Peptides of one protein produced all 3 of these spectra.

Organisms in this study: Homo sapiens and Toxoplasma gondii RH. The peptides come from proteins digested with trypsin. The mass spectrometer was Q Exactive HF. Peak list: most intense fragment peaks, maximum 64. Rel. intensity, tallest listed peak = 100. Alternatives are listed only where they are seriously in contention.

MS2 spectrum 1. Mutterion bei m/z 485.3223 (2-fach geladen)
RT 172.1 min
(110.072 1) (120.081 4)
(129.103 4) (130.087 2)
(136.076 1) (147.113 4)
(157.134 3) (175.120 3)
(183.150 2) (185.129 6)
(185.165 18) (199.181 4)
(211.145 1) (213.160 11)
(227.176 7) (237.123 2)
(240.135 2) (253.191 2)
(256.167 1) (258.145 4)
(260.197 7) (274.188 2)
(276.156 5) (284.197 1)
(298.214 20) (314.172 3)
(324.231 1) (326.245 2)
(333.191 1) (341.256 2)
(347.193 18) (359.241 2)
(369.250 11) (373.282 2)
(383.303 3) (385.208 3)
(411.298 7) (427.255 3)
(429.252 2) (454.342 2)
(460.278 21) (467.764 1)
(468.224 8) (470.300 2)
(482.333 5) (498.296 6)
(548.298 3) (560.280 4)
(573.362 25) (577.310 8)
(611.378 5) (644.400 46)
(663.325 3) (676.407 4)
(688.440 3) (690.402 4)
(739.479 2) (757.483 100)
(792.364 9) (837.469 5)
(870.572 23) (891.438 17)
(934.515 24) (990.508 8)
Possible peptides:
1) VLLALLAEK, confident
Peak labels:
- 129.103: y1-H2O
- 130.087: y1-NH3
- 147.113: y1
- 157.134: int(LA-CO)
- 185.129: int(LA)
- 185.165: a2
- 199.181: int(LL-CO)
- 213.160: b2
- 227.176: int(LL)
- 258.145: y2-H2O
- 276.156: y2
- 298.214: int(LLA)
- 314.172: int(LAE)
- 326.245: b3
- 347.193: y3
- 369.250: int(ALLA)
- 411.298: int(LLAL)
- 427.255: int(LLAE)
- 460.278: y4
- 573.362: y5
- 644.400: y6
- 739.479: y7-H2O
- 757.483: y7
- 870.572: y8

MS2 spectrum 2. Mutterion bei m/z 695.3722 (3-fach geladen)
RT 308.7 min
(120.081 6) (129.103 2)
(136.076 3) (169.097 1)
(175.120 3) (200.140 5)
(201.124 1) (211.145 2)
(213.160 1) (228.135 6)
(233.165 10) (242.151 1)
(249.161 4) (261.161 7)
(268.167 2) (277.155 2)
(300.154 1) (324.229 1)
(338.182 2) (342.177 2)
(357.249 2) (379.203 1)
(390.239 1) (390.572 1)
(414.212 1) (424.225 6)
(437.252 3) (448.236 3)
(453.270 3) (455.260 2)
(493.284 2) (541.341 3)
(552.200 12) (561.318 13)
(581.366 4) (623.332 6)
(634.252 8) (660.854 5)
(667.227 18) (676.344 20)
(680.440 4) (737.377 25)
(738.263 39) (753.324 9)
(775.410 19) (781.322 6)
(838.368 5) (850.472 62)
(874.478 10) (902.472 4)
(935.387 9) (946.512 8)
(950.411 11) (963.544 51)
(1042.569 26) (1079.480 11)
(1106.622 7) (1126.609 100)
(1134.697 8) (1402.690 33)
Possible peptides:
1) NLNIVKPLLEVLADC[Carbamidomethyl]C[Carbamidomethyl]GR, confident
Peak labels:
- 175.120: y1
- 200.140: a2
- 228.135: b2
- 300.154: int(LAD)
- 324.229: int(PLL)
- 342.177: b3
- 390.239: b7 2+
- 437.252: b4-H2O
- 453.270: int(PLLE)
- 455.260: b4
- 552.200: y4
- 667.227: y5
- 738.263: y6
- 950.411: y8
- 1079.480: y9
- 1134.697: b10
- 1402.690: y12
Another precursor seems to contribute: FLYILNWVYR, charge 2, m/z 693.88; its peaks: b2 261.161, y2 338.182, b3 424.225, y4 623.332, y5 737.377, y7 963.544, y8 1126.609

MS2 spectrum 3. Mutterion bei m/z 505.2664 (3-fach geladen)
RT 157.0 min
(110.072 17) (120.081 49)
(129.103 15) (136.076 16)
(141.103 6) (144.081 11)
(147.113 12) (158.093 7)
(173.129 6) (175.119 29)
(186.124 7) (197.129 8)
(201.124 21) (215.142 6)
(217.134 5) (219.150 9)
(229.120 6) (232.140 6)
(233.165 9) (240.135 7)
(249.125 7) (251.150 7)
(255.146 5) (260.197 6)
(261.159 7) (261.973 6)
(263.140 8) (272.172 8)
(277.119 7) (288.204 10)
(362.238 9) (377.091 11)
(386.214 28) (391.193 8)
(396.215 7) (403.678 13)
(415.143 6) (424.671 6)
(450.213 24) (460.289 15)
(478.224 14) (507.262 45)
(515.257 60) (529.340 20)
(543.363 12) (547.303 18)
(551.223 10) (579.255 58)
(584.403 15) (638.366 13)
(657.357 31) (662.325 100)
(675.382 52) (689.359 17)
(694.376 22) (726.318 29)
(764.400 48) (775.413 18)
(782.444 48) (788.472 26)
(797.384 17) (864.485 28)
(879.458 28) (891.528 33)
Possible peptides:
1) KAFLSQIFEAM[Oxidation]GR, confident
Peak labels:
- 120.081: F immonium
- 158.093: y1-NH3
- 175.119: y1
- 232.140: y2
- 386.214: y4-CH4SO
- 450.213: y4
- 460.289: b4
- 515.257: y5-CH4SO
- 579.255: y5
- 662.325: y6-CH4SO
- 675.382: b6
- 726.318: y6
- 775.413: y7-CH4SO
- 788.472: b7

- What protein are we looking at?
  HEAT repeat-containing protein (BN1205_106360, B6KR25, Toxoplasma gondii).

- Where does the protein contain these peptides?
  NLNIVKPLLEVLADCCGR (318-335), KAFLSQIFEAMGR (868-880), VLLALLAEK (1134-1142).

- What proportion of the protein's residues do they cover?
  The peptides include 40 of the 1173 residues of the protein (3%).